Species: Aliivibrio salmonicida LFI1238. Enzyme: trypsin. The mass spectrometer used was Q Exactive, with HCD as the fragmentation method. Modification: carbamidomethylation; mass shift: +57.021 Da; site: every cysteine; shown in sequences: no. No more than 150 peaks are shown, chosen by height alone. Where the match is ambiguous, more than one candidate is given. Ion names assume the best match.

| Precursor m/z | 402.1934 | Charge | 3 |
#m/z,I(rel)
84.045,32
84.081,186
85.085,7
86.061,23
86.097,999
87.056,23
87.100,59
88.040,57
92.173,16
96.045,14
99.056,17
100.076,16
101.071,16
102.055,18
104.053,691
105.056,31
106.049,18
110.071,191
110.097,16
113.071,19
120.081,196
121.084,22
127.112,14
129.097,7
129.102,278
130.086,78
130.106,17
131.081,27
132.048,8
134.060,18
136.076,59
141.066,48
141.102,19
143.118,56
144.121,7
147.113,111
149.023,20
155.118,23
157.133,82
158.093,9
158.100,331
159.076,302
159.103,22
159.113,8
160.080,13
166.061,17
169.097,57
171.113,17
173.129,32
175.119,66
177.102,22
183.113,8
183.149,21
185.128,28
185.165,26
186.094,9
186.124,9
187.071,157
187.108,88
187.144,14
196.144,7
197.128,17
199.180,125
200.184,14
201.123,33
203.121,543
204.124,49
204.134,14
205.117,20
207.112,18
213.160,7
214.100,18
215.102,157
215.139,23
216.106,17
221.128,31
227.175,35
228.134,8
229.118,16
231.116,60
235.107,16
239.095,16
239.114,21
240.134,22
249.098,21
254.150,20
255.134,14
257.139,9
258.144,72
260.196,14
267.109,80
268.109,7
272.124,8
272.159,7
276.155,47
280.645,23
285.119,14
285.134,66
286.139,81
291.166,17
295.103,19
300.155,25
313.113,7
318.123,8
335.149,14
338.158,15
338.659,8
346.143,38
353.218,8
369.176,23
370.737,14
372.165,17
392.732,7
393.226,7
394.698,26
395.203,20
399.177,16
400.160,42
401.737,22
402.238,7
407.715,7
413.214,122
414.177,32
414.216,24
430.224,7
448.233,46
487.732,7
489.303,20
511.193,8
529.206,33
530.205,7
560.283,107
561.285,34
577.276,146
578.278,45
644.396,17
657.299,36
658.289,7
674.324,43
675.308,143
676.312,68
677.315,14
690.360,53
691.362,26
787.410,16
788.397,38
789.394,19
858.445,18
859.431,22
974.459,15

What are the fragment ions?
147.113: y1 +K | 276.155: y2 +E | 413.214: y3 +H | 207.112: y3(2+) | 560.283: y4 +F | 280.645: y4(2+) | 675.308: y5 +N[Deamidated] | 338.158: y5(2+) | 788.397: y6 +L | 394.698: y6(2+) | 859.431: y7 +A | 430.224: y7(2+) | 974.459: y8 +D | 487.732: y8(2+) | 231.116: b2 +MV | 346.143: b3 +D | 129.102: y1-18 | 130.086: y1-17 | 258.144: y2-18 | 395.203: y3-18 | 657.299: y5-18 | 658.289: y5-17 | 203.121: a2 | 157.133: internal AL-28 | 159.076: internal DA-28 | 185.128: internal AL | 187.071: internal DA | 187.108: internal VD-28 | 201.123: internal LN[Deamidated]-28 | 215.102: internal VD | 229.118: internal LN[Deamidated] | 239.114: internal HE-28 | 249.098: internal HE-18 | 257.139: internal FH-28 | 267.109: internal HE | 285.134: internal FH | 286.139: internal VDA | 300.155: internal DAL | 400.160: internal N[Deamidated]FH | 414.177: internal FHE | 529.206: internal N[Deamidated]FHE | 84.045: E-18 immonium | 84.081: K-17 immonium | 86.097: L/I immonium | 88.040: D immonium | 102.055: E immonium | 104.053: M immonium | 110.071: H immonium | 120.081: F immonium | 85.085: K-17 immonium M+1 | 87.100: L/I immonium M+1 | 105.056: M immonium M+1 | 121.084: F immonium M+1 | 130.106: y1-18 M+1 | 160.080: internal DA-28 M+1 | 204.124: a2 M+1 | 216.106: internal VD M+1 | 268.109: internal HE M+1 | 338.659: y5(2+) M+1 | 414.216: y3 M+1 | 530.205: internal N[Deamidated]FHE M+1 | 561.285: y4 M+1 | 676.312: y5 M+1 | 677.315: y5 M+2 | 789.394: y6 M+1

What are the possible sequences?
* MVDALN[Deamidated]FHEK (secure)

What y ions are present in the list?
y1, y2, y3, y4, y5, y6, y7 and y8.

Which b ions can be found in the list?
b2 and b3.

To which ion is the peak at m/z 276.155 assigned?
Identity of m/z 276.155: y2 - the last 2 residues (EK), charge 1+.